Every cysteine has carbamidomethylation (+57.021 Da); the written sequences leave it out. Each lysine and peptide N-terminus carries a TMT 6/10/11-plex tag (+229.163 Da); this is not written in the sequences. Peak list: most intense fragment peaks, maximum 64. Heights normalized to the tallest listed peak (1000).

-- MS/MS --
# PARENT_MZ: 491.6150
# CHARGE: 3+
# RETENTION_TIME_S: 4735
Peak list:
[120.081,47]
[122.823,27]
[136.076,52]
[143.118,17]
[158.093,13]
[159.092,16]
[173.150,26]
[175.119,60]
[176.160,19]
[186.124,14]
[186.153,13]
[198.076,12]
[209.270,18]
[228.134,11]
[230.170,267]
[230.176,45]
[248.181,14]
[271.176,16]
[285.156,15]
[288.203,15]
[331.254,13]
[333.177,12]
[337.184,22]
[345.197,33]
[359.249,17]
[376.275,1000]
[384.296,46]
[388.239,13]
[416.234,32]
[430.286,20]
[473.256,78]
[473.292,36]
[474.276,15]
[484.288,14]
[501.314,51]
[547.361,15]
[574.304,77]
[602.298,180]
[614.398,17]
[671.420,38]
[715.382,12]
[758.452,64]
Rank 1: DAGQ(deam)ISGLNVLR
Confidence: very high, 99%
Elemental formula: C60[13C]4H110N17[15N]O21; Calculated monoisotopic mass: 1471.8197 Da; Mass error: +2.3 ppm; Intensity explained: 39%; Cleavages seen: 10 of 11; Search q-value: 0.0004; Protein match: Stress-70 protein, mitochondrial (HSPA9, P38646); Position in protein: 207-218; Protein's organism: Homo sapiens; Order not fixed by the main ion series: N9-V10
Fragment ions: 175.119 y1; 288.203 y2; 501.314 y4; 614.398 y5; 671.420 y6; 758.452 y7; 345.197 b1; 416.234 b2; 473.256 b3; 602.298 b4; 715.382 b5; 158.093 y1-NH3; 271.176 y2-NH3; 484.288 y4-NH3; 388.239 a2; 574.304 a4; 285.156 int(GLN); 230.170 whole tag

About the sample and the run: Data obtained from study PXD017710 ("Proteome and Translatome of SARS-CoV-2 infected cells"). Sample origin: Homo sapiens. Recorded for this sample: run type: fraction series; material: cells; fraction: 3. The proteins underwent trypsin digestion. The instrument was Q Exactive HF, and the fragmentation method was HCD.